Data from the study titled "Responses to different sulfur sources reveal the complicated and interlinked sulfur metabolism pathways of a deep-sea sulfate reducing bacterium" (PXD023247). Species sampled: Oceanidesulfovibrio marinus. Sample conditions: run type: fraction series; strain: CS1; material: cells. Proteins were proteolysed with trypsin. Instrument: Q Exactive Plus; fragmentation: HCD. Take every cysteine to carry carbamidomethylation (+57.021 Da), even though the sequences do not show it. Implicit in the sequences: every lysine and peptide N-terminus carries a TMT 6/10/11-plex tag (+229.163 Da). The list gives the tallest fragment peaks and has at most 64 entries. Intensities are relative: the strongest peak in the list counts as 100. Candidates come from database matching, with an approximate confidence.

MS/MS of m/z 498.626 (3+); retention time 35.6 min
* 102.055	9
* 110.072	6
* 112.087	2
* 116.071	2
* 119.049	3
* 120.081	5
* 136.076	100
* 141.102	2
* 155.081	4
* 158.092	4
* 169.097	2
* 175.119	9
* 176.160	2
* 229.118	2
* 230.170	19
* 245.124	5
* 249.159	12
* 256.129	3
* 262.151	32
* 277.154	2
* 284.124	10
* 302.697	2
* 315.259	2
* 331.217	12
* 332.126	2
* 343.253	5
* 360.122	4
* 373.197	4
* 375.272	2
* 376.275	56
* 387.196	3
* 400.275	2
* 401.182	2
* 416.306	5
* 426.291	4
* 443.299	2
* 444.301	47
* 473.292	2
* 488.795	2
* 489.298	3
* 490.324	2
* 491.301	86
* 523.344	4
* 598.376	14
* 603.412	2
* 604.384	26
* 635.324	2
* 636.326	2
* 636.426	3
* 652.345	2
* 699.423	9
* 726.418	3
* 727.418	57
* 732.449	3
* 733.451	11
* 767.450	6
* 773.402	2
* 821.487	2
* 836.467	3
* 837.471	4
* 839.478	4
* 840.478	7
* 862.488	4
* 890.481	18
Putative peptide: TIPGEYLDK [99%]
Mods: only the fixed ones
Theoretical neutral mass: 1492.8543 Da
Cleavages seen: 7 of 8
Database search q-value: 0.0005
Source protein: S-adenosylmethionine synthase (metK, A0A6P1ZJX8)
Protein positions: 215-223
Taxon: Oceanidesulfovibrio marinus
Precursor neutral mass: 1492.856 Da
Stretches of unproven order: P3-G4
Explained peaks: 376.275 (y1 +K), 491.301 (y2 +D), 604.384 (y3 +L), 302.697 (y3²⁺), 767.450 (y4 +Y), 331.217 (b1 +T), 444.301 (b2 +I), 598.376 (b4 +PG), 727.418 (b5 +E), 890.481 (b6 +Y), 473.292 (y2-H2O), 426.291 (b2-H2O), 523.344 (b3-H2O), 416.306 (a2), 699.423 (a5), 862.488 (a6), 155.081 (int PG), 229.118 (int LD), 249.159 (int YL-CO), 277.154 (int YL), 284.124 (int PGE), 102.055 (imm. E), 136.076 (imm. Y), 230.170 (tag ion)